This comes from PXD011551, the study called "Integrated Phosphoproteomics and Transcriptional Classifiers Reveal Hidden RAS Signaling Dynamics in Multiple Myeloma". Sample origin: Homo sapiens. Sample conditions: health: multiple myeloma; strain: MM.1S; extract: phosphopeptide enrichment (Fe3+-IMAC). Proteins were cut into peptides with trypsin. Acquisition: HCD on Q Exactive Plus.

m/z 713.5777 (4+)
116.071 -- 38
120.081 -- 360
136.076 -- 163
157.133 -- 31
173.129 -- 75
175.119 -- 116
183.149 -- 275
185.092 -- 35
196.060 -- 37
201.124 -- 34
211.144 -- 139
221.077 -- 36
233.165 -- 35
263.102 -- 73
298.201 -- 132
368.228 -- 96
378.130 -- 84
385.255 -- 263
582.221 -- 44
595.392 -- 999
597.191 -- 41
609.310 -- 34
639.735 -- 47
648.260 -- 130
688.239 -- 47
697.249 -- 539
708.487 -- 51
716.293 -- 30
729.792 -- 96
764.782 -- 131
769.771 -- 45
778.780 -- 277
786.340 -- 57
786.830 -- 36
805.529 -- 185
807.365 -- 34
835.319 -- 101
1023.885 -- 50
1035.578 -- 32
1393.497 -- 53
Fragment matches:
120.08 Imm-F
136.08 Imm-Y
173.13 a2
175.12 y1
183.15 int. PL-CO
201.12 b2
211.14 int. PL
263.10 int. FD
298.20 y5^2
368.23 y3-NH3
378.13 int. FDD
385.26 y3
582.22 b9^2
595.39 y5
609.31 b5
639.74 b10^2
648.26 b11-H3PO4^2
688.24 b11-H2O^2
697.25 b11^2
729.79 b12-H3PO4^2
769.77 b12-H2O^2
778.78 b12^2
786.34 b13-H3PO4^2
805.53 y7
835.32 b13^2
1023.89 b16^2
1035.58 y9
1393.50 b11
Candidate: TVHRDS(+79.97)EEEDDYLFDDPLPIPLR (almost certain, 99%)
Elemental formula: C122H184N31O46P | Monoisotopic mass: 2850.2749 Da | Matched intensity: 89% | Bonds covered: 12 of 22 | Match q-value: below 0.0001 | Precursor neutral mass: 2850.282 Da